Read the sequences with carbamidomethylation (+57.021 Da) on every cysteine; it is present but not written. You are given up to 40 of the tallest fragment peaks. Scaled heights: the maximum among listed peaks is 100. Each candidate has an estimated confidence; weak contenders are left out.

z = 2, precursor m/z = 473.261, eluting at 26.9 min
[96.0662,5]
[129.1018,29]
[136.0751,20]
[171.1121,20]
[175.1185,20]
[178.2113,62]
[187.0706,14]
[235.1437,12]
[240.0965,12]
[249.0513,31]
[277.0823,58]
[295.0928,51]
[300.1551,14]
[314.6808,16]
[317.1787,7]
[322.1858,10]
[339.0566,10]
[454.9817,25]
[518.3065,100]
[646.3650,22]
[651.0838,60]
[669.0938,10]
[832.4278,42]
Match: LGEQPVFR (0.99)
Modifications: none
Chemical formula: C43H68N12O12
Theoretical neutral mass: 944.5080 Da
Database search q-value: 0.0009
Identified fragments: 175.1185 (y1); 322.1858 (y2); 518.3065 (y4); 646.3650 (y5); 832.4278 (y7); 171.1121 (b2); 300.1551 (b3)

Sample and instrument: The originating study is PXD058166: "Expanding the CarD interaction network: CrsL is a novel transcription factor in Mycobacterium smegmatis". organism=Mycolicibacterium smegmatis. The sample: material: cells; genotype: CarD-FLAG; treatment: anhydrotetracycline induction; dose: 1 ng/mL anhydrotetracycline; time: stationary phase (24 h); medium: Middlebrook 7H9 with 0.2% glycerol and 0.05% Tween 80; extract: anti-FLAG immunoprecipitation eluate. The proteins underwent trypsin digestion. Run on Orbitrap Fusion Lumos, fragmented with HCD.